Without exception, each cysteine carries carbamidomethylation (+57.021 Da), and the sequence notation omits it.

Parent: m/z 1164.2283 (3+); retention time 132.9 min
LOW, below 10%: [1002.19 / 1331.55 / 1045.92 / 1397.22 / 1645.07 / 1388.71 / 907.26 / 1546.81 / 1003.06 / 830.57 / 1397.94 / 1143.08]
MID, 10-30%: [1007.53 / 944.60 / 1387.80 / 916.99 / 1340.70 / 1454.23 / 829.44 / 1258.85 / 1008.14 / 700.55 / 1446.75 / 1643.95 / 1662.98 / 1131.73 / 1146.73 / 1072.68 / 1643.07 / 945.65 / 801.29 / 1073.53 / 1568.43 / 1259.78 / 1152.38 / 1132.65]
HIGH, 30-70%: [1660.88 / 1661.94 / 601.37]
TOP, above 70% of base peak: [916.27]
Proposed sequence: ENIDLNIYRPLFGN[Deamidated]GSSPDEWKDEVPSIER
Confidence in the match: 60%
Observed mass: 3489.663 Da
Marked peaks: 601.37 (y5) | 700.55 (y6) | 829.44 (y7) | 830.57 (y7 isotope) | 907.26 (y16-H2O++) | 916.27 (y16++) | 944.60 (y8) | 945.65 (y8 isotope) | 1002.19 (y18++) | 1007.53 (y26+++) | 1045.92 (y27+++) | 1072.68 (y9) | 1131.73 (b9) | 1132.65 (b9 isotope) | 1258.85 (y22++ or y10) | 1387.80 (y11) | 1388.71 (y11 isotope) | 1643.95 (b14-NH3) | 1645.07 (b14-NH3 isotope) | 1660.88 (b14) | 1661.94 (b14 isotope)

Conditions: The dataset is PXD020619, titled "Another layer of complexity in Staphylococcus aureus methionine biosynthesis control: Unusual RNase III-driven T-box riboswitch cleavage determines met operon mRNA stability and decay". Source species: Staphylococcus aureus subsp. aureus str. Newman. Sample details: strain: Newman; material: cells; medium: chemically defined medium without methionine; treatment: methionine addition after methionine deprivation; dose: 10 mM methionine; time: 240 min after methionine addition; method: Orbitrap Elite, label-free. Proteins were proteolysed with trypsin. Precursors were fragmented using CID. Fragment m/z values are accurate only to about 0.5.